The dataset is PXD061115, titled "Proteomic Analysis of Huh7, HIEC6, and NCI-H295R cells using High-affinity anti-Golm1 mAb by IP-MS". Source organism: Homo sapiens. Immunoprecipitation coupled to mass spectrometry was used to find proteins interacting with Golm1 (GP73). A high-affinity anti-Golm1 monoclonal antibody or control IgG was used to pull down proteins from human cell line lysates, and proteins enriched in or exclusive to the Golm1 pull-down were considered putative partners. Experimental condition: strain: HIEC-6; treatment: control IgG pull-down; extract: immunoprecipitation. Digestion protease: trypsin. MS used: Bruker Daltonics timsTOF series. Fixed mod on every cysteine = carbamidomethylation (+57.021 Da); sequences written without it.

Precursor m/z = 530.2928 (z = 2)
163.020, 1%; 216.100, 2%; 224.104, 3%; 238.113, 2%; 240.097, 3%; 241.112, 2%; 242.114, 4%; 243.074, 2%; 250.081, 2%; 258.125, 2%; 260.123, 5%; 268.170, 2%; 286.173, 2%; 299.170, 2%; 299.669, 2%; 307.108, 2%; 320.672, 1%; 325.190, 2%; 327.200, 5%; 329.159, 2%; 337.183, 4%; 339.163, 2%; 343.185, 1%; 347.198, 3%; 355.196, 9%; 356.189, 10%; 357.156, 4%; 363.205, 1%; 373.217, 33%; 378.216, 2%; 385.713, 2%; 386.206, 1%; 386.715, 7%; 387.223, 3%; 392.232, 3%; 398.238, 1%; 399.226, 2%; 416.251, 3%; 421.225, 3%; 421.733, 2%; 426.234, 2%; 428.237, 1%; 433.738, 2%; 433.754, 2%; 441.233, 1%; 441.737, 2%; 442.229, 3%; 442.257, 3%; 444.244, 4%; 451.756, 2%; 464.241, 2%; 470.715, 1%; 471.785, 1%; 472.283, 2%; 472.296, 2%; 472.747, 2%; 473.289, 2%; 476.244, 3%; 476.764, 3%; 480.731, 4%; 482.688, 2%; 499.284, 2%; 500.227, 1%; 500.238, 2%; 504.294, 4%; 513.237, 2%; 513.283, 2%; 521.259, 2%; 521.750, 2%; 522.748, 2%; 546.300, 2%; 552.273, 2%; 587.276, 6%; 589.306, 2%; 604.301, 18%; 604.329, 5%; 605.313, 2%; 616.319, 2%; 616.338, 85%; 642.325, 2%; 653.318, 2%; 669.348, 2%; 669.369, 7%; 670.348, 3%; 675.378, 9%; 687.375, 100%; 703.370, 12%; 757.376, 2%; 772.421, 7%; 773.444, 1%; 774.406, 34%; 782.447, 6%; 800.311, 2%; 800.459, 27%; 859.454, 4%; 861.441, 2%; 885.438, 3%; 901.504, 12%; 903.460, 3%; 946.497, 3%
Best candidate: ASTLASGVPSR(+14.02) - 85%
Elemental formula: C44H78N14O16
Theoretical neutral mass: 1058.5720 Da
Explained intensity: 38%
Bonds covered: 5 of 10
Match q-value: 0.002
Residues whose order the peaks leave open: A1-S2, L4-A5, S6-G7, P9-R11
Labelled peaks:
- b3-H2O, 242.114
- b3, 260.123
- int TLA, 286.173
- y6-H2O++, 299.669
- b4-H2O, 355.196
- y3-NH3, 356.189
- y3, 373.217
- a5, 416.251
- b5-H2O, 426.234
- y9-H2O++, 442.257
- b5, 444.244
- y4, 472.283
- y6, 616.338
- b8-H2O, 669.348
- y7-H2O, 669.369
- y7-NH3, 670.348
- y8-H2O, 782.447
- y8, 800.459
- y9, 901.504